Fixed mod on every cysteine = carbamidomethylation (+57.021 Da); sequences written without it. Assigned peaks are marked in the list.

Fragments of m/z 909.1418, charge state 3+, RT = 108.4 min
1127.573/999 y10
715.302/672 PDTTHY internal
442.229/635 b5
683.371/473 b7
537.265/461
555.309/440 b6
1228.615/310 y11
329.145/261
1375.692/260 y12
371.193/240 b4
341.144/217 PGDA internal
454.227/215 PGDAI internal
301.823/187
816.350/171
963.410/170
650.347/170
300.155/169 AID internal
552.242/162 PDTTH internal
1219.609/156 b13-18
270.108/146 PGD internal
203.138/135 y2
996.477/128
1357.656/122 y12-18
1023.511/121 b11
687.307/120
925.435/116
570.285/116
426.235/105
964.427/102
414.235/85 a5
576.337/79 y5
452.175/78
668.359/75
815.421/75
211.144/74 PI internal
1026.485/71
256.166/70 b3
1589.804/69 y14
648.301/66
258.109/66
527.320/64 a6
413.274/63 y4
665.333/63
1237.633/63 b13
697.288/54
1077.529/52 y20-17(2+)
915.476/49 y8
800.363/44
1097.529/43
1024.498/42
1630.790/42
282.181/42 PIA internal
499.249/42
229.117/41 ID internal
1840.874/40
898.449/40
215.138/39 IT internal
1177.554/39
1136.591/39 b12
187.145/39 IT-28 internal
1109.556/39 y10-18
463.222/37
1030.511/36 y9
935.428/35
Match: AAIDALQPGDAITIFTPDTTHYPIAL
How sure: secure
Other contenders: -
Modifications: none
Elemental formula: C125H193N29O39
Matched intensity: 68%
Cleavages seen: 16 of 25
Species: Sordaria macrospora
Measured neutral mass: 2724.404 Da
Termini: one end was not made by the enzyme
Order taken from the database: A1-I3, P8-A11, T19-H21, P23-I24, A25-L26

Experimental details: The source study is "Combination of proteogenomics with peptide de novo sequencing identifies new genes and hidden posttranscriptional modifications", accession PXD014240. The sample analysed here came from Sordaria macrospora. enzyme=trypsin.